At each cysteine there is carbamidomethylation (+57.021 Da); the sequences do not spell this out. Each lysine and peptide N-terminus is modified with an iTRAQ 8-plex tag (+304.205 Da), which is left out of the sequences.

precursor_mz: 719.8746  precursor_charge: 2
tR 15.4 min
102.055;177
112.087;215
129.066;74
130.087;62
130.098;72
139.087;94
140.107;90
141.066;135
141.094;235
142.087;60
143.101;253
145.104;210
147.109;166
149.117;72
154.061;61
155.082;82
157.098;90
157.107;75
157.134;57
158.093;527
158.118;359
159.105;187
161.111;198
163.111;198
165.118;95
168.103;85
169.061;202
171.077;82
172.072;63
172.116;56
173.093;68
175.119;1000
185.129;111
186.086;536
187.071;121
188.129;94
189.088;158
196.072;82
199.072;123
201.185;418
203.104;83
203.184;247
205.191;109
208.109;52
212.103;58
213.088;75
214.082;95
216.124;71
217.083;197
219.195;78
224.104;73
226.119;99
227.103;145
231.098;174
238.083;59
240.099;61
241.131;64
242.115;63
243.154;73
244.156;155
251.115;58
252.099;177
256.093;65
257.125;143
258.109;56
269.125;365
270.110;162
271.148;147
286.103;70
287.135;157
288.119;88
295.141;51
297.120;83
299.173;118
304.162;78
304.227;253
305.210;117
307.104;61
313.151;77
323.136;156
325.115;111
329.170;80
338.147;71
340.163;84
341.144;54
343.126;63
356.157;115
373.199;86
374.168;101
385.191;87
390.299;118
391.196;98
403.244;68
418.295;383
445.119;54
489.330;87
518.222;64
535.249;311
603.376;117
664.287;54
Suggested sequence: IANATEGSSER
Match probability: 99%
Next best: n/a
Mods: only the fixed ones | Formula: C51[13C]7H99N18[15N]O23 | Explained intensity: 30% | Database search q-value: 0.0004 | Stretches of unproven order: A4-T5, G7-S8
Peak labels: [(175.119, "y(1)"), (304.162, "y(2)"), (391.196, "y(3)"), (535.249, "y(5)"), (664.287, "y(6)"), (418.295, "b(1)"), (489.330, "b(2)"), (603.376, "b(3)"), (157.107, "y(1)-H2O"), (158.093, "y(1)-NH3"), (287.135, "y(2)-NH3"), (374.168, "y(3)-NH3"), (518.222, "y(5)-NH3"), (390.299, "a(1)"), (257.125, "internal-ANA"), (270.110, "internal-TEG-H2O"), (288.119, "internal-TEG"), (102.055, "imm E"), (112.087, "imm R-NH3"), (305.210, "whole tag")]

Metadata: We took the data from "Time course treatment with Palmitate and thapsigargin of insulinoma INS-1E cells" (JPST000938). The sample was prepared from Rattus rattus. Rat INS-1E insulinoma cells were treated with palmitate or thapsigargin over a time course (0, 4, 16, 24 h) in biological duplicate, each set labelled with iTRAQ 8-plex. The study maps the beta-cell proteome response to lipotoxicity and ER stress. Experimental condition: material: INS-1E insulinoma cells; strain: INS-1E. For digestion, trypsin was used. Measured on LTQ Orbitrap Velos (HCD).